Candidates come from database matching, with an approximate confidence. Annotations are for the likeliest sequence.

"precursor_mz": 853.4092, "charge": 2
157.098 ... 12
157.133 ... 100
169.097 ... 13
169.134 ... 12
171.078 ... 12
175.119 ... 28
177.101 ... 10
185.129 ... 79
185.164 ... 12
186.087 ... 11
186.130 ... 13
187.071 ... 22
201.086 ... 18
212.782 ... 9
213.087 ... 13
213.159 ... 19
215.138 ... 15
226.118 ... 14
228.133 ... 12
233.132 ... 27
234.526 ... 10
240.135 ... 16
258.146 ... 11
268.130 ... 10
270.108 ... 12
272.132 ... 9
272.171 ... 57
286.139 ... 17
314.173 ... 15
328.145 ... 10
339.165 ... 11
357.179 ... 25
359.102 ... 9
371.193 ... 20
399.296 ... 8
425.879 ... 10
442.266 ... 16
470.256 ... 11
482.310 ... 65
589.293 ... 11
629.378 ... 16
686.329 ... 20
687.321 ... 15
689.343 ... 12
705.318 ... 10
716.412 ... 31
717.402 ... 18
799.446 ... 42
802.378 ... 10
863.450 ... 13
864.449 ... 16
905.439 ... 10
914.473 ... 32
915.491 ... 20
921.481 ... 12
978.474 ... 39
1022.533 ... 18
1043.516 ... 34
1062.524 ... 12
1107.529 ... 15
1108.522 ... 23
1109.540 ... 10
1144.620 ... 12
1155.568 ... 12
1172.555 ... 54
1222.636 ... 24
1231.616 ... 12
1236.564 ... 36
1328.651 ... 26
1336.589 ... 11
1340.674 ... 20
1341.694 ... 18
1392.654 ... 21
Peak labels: 175.119 [y1] | 272.171 [y2] | 482.310 [y4] | 629.378 [y5] | 716.412 [y6] | 863.450 [y7] | 978.474 [y8] | 1107.529 [y9] | 1236.564 [y10] | 1392.654 [y12] | 185.129 [b2] | 314.173 [b3] | 371.193 [b4] | 470.256 [b5] | 799.446 [y7-CH4SO] | 914.473 [y8-CH4SO] | 1043.516 [y9-CH4SO] | 1172.555 [y10-CH4SO] | 1328.651 [y12-CH4SO] | 157.133 [a2] | 442.266 [a5] | 268.130 [internal EGV-H2O] | 286.139 [internal EGV] | 186.130 [b2 iso1]
Proposed sequence: ALEGVEEN(deam)M(ox)SFPLPR
Confidence: 99%
Formula: C74H116N18O26S
Calculated mass: 1704.8029 Da
Mass error: +0.6 ppm
Matched intensity: 53%
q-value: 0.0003

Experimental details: Organism of origin: Cupriavidus metallidurans CH34. Sample conditions: medium: Tris-buffered mineral salt medium with sodium gluconate. Peptides were generated by digestion with trypsin. Spectra were acquired by HCD fragmentation; the instrument was Orbitrap Exploris 480.